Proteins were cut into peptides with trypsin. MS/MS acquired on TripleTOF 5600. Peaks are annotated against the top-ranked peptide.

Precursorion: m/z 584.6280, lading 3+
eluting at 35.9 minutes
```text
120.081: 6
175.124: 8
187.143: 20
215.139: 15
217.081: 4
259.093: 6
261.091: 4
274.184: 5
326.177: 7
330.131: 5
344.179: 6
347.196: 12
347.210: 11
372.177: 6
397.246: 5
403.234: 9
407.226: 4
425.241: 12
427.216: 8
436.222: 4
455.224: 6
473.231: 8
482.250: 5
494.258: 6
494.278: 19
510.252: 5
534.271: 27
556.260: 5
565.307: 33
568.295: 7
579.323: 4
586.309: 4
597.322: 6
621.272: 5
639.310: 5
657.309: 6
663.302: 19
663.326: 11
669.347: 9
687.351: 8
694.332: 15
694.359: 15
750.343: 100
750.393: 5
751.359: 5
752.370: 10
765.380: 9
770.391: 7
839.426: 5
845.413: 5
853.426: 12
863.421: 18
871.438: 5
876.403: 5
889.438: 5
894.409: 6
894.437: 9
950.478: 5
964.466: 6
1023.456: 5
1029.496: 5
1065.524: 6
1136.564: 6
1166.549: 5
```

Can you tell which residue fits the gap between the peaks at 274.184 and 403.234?
The residue mass of glutamate (E) is 129.043, which matches the gap of 129.050.

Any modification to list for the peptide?
No.

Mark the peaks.
y2 = 274.184; y3 = 403.234; y4 = 534.271; y5 = 663.302; y6 = 750.343; y7 = 863.421; y8 = 964.466; y9 = 1065.524; y10 = 1166.549; b2 = 215.139; b3 = 344.179; b4 = 473.231; b5 = 586.309; b6 = 687.351; b8 = 889.438; y7-18 = 845.413; b3-18 = 326.177; b5-18 = 568.295; b6-18 = 669.347; b7-18 = 770.391; b8-18 = 871.438; a2 = 187.143; int SE = 217.081; int EE = 259.093; int EM = 261.091; int IEE = 372.177

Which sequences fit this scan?
TIEELTTTISEMEVR
P(correct): 0.99

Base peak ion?
Peak m/z 750.343 -> y6: the last 6 residues (SEMEVR), charge 1+.